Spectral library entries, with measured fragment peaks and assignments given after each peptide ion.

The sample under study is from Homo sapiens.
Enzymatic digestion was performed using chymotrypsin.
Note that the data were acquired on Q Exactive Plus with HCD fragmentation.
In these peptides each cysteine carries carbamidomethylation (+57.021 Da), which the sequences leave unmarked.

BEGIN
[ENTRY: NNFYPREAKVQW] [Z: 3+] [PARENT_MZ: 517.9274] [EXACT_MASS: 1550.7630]
mz | Relative intensity | Annotation
101.071 | 35 | imm(Q)
103.039 | 37 | 
110.071 | 30 | 
120.081 | 177 | imm(F)
129.102 | 75 | 
130.065 | 29 | 
132.102 | 26 | 
133.086 | 27 | 
136.076 | 91 | imm(Y)
159.091 | 95 | imm(W)
166.086 | 46 | 
167.045 | 23 | 
184.071 | 73 | 
188.070 | 87 | 
195.040 | 33 | 
195.112 | 29 | 
201.123 | 69 | 
205.097 | 48 | y1
212.066 | 63 | b2-NH3
228.134 | 29 | 
229.093 | 69 | b2
229.155 | 39 | 
233.149 | 59 | 
258.144 | 19 | 
272.103 | 53 | 
283.143 | 41 | 
300.096 | 29 | 
314.113 | 42 | 
315.145 | 60 | y2-H2O
316.125 | 46 | y2-NH3
333.154 | 35 | y2
342.107 | 57 | 
359.135 | 21 | b3-NH3
369.174 | 19 | 
387.182 | 21 | 
396.722 | 19 | 
405.235 | 18 | 
414.237 | 20 | 
425.771 | 33 | 
435.166 | 30 | 
453.251 | 36 | 
461.763 | 999 | 
468.562 | 46 | 
477.175 | 26 | 
498.767 | 56 | y8-NH3++
504.310 | 28 | 
506.912 | 20 | 
507.279 | 309 | y8++
531.935 | 22 | 
580.298 | 29 | y9-NH3++
588.811 | 180 | y9++
592.288 | 26 | 
662.346 | 83 | y10++
693.360 | 21 | 
710.855 | 21 | y11-NH3++
711.351 | 21 | y11-NH3++ M+1
715.851 | 21 | 
716.341 | 26 | 
719.368 | 20 | y11++
719.869 | 24 | y11++ M+1
724.357 | 28 | 
792.436 | 19 | 
809.463 | 27 | 
1013.545 | 24 | y8
END
Reliability: firm